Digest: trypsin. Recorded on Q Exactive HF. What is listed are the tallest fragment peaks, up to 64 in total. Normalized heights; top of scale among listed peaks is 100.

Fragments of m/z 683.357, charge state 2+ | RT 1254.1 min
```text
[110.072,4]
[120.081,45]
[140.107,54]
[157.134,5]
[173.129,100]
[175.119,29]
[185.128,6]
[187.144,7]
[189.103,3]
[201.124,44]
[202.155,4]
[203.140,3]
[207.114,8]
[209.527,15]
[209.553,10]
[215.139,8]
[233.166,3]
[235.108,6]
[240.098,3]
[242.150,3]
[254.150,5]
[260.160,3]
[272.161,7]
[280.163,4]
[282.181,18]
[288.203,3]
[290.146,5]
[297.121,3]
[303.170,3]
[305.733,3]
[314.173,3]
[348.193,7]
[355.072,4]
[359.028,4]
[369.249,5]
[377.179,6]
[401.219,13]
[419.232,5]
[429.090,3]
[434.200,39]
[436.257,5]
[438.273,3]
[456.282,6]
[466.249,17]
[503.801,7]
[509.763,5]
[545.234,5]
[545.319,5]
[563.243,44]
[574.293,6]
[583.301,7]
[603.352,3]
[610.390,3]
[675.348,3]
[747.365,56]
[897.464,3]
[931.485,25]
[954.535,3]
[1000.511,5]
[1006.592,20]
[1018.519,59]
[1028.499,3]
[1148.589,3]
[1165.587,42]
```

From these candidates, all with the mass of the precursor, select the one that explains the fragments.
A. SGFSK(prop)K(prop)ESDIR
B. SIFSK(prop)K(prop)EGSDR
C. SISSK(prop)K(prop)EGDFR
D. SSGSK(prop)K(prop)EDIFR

Candidate B. Totals of matched b and y ions: 2 for A, 14 for B, 5 for C and 1 for D.

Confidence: probable, 90%
Ion assignments:
| m/z | ion |
|---|---|
| 175.119 | y1 |
| 290.146 | y2 |
| 377.179 | y3 |
| 434.200 | y4 |
| 563.243 | y5 |
| 747.365 | y6 |
| 931.485 | y7 |
| 466.249 | y7(2+) |
| 1018.519 | y8 |
| 509.763 | y8(2+) |
| 1165.587 | y9 |
| 583.301 | y9(2+) |
| 201.124 | b2 |
| 348.193 | b3 |
| 545.234 | y5-H2O |
| 1000.511 | y8-H2O |
| 574.293 | y9-H2O(2+) |
| 173.129 | a2 |
| 207.114 | FS-CO internal |
| 235.108 | FS internal |
| 254.150 | SK(prop)-H2O internal |
| 272.161 | SK(prop) internal |
| 314.173 | K(prop)E internal |
| 369.249 | K(prop)K(prop) internal |
| 401.219 | FSK(prop)-H2O internal |
| 419.232 | FSK(prop) internal |
| 438.273 | SK(prop)K(prop)-H2O internal |
| 456.282 | SK(prop)K(prop) internal |
| 603.352 | FSK(prop)K(prop) internal |
| 120.081 | imm F |